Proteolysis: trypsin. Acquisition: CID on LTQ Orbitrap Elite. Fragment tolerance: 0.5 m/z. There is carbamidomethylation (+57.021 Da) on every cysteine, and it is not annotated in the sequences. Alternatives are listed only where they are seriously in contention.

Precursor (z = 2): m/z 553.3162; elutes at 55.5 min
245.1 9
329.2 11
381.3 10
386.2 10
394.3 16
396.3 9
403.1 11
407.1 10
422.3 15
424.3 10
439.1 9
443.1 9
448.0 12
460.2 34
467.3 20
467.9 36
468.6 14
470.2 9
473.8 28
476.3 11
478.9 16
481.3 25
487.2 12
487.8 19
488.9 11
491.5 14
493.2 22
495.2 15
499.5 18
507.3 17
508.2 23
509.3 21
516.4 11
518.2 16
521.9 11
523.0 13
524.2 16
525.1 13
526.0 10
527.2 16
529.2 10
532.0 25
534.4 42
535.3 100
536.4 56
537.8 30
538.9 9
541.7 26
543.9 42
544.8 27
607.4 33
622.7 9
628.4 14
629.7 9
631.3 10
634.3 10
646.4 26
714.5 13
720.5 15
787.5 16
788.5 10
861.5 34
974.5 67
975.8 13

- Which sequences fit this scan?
  GTLGGLFSQIL (99%)

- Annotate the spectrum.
  m/z 245.1: y2
m/z 329.2: b4
m/z 386.2: b5
m/z 460.2: y4
m/z 481.3: b6-H2O
m/z 543.9: prec-H2O++
m/z 607.4: y5
m/z 628.4: b7-H2O
m/z 646.4: b7
m/z 720.5: y6
m/z 861.5: b9
m/z 974.5: b10

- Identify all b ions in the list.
  b4, b5, b7, b9 and b10.